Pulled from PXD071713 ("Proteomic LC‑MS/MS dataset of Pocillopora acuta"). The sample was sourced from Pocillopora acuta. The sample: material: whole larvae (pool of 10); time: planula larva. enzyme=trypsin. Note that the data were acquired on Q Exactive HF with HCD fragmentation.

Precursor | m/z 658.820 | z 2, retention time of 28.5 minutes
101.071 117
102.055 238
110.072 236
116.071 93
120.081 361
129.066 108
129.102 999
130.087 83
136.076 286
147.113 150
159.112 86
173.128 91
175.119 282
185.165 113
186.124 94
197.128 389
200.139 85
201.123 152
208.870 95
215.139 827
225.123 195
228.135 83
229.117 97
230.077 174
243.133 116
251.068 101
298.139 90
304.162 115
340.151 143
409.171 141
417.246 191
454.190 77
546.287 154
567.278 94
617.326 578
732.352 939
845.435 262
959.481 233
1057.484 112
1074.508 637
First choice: EIDNLDAELER (confidence 99%)
Modifications: none
Bond coverage: 9 of 10
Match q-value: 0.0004
Residues the ladder does not order: E1-I2
Assignments:
102.055 a(1)
175.119 y(1)
200.139 int NL-CO
201.123 int ID-CO
215.139 a(2)
225.123 b(2)-H2O
228.135 int NL
229.117 int ID
230.077 int DN
243.133 b(2)
304.162 y(2)
340.151 b(3)-H2O
417.246 y(3)
454.190 b(4)-H2O
546.287 y(4)
567.278 b(5)-H2O
617.326 y(5)
732.352 y(6)
845.435 y(7)
959.481 y(8)
1057.484 y(9)-NH3
1074.508 y(9)